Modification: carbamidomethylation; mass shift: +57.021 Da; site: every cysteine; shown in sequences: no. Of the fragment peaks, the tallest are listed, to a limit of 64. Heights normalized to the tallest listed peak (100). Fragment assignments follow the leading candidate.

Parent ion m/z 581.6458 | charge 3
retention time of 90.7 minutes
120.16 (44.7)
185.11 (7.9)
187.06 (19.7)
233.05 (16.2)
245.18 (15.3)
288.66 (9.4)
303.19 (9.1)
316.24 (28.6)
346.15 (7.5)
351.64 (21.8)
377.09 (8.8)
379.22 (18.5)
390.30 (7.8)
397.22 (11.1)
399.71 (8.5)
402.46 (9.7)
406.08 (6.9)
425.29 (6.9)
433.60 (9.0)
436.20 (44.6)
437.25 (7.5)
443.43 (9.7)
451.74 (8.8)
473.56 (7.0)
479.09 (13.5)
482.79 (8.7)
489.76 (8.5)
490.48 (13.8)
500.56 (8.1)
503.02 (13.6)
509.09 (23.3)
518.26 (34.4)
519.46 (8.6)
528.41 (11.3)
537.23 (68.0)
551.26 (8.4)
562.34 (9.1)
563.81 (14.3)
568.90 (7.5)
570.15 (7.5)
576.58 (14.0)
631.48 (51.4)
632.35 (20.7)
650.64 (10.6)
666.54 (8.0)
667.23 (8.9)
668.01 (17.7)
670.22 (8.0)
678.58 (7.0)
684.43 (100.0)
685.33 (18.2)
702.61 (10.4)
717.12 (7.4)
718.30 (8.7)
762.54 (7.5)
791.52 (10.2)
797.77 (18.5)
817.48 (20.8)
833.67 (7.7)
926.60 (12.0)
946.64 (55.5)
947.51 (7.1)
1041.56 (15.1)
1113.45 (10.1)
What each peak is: y6 (684.43), y5 (537.23), b9 (946.64), b6 (631.48), immonium F (120.16), y4 (436.20), b5 (518.26), b6²⁺ (316.24), b8 (817.48), b6 13C (632.35), y3 (379.22), y6 13C (685.33), y9 (1041.56), y8 (926.60), b7 (702.61), y13²⁺ (718.30), b5 13C (519.46), y12²⁺ (670.22), y4 13C (437.25), b9 13C (947.51)
Call: HGLPLIADEIFTGFGR
Confidence: almost certain
Other contenders: -
Modified residues: none
Molecular formula: C81H123N21O22
Explained intensity: 55%
Backbone bonds with an ion: 11 of 15
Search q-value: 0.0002
Source protein: Adenosylmethionine-8-amino-7-oxononanoate aminotransferase (bioA, A0AAX3WJ41)
Residues: 228-243
Order not shown by the fragments: H1-L3, F14-R16

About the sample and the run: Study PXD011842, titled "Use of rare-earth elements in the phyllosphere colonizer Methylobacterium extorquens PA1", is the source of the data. Sampled organism(s): Methylorubrum extorquens PA1. The proteins had been digested by trypsin. Instrument = Orbitrap Fusion; fragmentation = HCD. Expect fragment mass errors of up to 0.5 m/z.